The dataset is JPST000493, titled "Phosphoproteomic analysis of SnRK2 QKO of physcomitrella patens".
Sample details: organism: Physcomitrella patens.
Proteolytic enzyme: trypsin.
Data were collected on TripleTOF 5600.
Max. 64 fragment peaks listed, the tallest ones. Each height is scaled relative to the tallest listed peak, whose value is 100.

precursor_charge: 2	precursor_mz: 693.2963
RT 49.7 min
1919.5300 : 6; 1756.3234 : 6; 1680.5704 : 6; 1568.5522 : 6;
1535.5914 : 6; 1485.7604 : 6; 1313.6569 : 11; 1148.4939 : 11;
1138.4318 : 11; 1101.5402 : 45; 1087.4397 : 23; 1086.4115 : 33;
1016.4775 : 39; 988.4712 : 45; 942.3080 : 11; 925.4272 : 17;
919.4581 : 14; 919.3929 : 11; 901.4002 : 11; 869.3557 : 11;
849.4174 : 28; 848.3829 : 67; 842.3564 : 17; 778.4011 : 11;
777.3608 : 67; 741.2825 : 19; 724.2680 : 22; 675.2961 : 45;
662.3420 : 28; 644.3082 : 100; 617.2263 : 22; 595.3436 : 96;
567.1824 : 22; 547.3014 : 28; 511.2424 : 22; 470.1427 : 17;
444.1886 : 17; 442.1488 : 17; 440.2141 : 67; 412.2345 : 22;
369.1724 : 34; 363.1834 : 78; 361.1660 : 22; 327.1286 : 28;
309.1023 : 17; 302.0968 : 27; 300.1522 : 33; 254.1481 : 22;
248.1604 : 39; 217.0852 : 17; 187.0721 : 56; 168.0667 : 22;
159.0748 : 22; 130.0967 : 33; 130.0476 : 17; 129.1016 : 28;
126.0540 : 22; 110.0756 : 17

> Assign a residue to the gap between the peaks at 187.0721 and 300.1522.
The gap equals 113.0801 and corresponds to leucine or isoleucine (L/I), which has a residue mass of 113.0841.

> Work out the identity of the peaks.
129.1016 [y1-H2O], 159.0748 [a2], 187.0721 [b2], 248.1604 [y2], 300.1522 [b3], 302.0968 [ADD internal], 363.1834 [y3], 369.1724 [b4-H3PO4], 440.2141 [b5-H3PO4], 511.2424 [b6-H3PO4], 547.3014 [y5], 644.3082 [precursor-H3PO4++], 662.3420 [y6], 724.2680 [b7], 777.3608 [y7], 848.3829 [y8], 925.4272 [b10-H3PO4], 988.4712 [y10-H3PO4], 1101.5402 [y11-H3PO4], 1138.4318 [b11]

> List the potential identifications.
DALS[Phospho]AADDALDTK (prob. 99%)

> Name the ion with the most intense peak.
m/z 644.3082: precursor-H3PO4++, the whole peptide after loss of phosphoric acid.